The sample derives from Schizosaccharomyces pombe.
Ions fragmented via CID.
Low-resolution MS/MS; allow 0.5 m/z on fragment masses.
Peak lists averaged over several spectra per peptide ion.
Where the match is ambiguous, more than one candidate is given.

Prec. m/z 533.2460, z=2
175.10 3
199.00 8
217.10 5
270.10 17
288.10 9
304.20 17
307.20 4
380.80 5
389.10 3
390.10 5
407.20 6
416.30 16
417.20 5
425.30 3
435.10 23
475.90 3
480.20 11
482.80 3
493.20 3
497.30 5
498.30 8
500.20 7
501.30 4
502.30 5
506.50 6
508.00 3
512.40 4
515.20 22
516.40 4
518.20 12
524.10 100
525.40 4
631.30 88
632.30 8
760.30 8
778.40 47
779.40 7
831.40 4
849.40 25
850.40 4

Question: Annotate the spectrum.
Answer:
mz,ion
175.10,y1
304.20,y2
631.30,y5
778.40,y6
849.40,y7
425.30,y7^2+
475.90,y8^2+
217.10,b2
288.10,b3
435.10,b4
760.30,y6-H2O
831.40,y7-H2O
199.00,b2-H2O
270.10,b3-H2O
518.20,b5-H2O
407.20,a4
416.30,y7-H2O^2+ or y3-NH3
524.10,parent-H2O^2+
632.30,y5 isotope
779.40,y6 isotope
850.40,y7 isotope

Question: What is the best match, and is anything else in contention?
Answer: DTAFTPEER, firm, 99%